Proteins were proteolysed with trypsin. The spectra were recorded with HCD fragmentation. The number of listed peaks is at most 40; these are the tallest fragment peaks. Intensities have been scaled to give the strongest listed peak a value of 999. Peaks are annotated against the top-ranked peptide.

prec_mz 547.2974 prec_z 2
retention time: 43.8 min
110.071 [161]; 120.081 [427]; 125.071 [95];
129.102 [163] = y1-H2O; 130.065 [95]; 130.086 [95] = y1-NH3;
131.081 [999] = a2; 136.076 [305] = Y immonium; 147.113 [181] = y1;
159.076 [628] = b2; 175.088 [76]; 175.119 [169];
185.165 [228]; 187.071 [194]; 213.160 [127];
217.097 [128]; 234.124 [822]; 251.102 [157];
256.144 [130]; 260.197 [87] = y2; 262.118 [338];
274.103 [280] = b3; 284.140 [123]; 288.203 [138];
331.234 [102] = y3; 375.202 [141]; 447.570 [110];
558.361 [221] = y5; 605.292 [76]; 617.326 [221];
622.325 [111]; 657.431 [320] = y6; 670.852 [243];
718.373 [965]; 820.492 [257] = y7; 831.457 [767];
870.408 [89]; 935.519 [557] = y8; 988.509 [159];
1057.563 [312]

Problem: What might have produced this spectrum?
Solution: SADYVNLALK, near certain, 99%
Likely interfering peptide: NFITAEELR (2+), giving 175.119 y1; 262.118 b2; 288.203 y2; 375.202 b3; 617.326 y5; 718.373 y6; 831.457 y7